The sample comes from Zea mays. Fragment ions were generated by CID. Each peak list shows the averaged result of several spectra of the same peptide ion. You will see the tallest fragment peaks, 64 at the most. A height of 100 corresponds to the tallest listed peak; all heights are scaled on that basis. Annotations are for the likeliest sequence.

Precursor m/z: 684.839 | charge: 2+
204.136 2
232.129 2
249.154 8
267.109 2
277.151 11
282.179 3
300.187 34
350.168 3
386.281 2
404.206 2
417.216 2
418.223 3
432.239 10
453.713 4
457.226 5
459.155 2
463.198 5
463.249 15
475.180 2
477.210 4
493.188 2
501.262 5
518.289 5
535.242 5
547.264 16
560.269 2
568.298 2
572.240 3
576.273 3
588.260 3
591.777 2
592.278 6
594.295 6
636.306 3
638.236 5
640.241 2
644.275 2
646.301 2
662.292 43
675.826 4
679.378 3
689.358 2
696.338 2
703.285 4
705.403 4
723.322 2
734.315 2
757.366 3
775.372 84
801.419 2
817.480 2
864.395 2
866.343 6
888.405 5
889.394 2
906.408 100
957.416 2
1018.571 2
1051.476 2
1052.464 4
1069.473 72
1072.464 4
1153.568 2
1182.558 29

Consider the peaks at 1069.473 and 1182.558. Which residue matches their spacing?
Measured gap 113.085 versus residue mass 113.084: a match to leucine or isoleucine (L/I).

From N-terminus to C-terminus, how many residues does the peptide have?
Peptide length = 12 residues.

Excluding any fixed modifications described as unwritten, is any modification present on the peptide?
None.

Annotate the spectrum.
906.408 -> y8+; 775.372 -> y7+; 1069.473 -> y9+; 662.292 -> y6+; 300.187 -> b3+; 1182.558 -> y10+; 547.264 -> y5+; 463.249 -> b4+; 277.151 -> internal LY; 432.239 -> y4+; 249.154 -> internal LY-CO; 594.295 -> b5+; 457.226 -> internal LDDL; 888.405 -> y8-H2O+; 535.242 -> y9++; 453.713 -> y8++; 675.826 -> precursor-H2O++; 576.273 -> b5-H2O+; 757.366 -> y7-H2O+; 282.179 -> b3-H2O+; 644.275 -> y6-H2O+; 1051.476 -> y9-H2O+; 591.777 -> y10++; 475.180 -> internal MLDD; 889.394 -> y8-NH3+; 689.358 -> b6-H2O+

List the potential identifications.
SVLYMLDDLDGK
Confidence: confident, 99%
Other possibilities: nothing close